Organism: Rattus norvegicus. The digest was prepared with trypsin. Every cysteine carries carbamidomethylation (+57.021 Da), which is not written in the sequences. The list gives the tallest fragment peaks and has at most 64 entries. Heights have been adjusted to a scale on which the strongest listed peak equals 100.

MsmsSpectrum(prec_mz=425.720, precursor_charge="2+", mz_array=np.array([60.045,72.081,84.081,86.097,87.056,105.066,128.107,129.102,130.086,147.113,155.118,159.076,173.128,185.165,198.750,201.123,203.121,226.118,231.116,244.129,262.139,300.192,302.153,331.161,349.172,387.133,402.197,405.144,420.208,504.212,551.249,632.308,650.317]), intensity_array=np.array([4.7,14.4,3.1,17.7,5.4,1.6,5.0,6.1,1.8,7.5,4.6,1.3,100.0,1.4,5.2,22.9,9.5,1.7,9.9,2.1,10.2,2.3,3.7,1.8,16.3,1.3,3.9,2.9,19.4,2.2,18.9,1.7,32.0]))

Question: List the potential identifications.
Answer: SIVMASDK [near certain]

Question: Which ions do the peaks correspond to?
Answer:
147.113: y1
262.139: y2
349.172: y3
420.208: y4
551.249: y5
650.317: y6
201.123: b2
300.192: b3
129.102: y1-H2O
130.086: y1-NH3
244.129: y2-H2O
331.161: y3-H2O
402.197: y4-H2O
632.308: y6-H2O
60.045: a1
173.128: a2
159.076: int AS
203.121: int VM-CO
231.116: int VM
302.153: int VMA
405.144: int MASD
72.081: imm. V
84.081: imm. K-NH3
86.097: imm. L/I

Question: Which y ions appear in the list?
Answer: y1, y2, y3, y4, y5 and y6.

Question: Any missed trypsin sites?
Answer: Missed cleavages: none.

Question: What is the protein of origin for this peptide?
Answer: Lipocalin/cytosolic fatty-acid binding domain-containing protein (A0ABK0L668), residues 40 to 47; it is shared, with other genes numbering 4.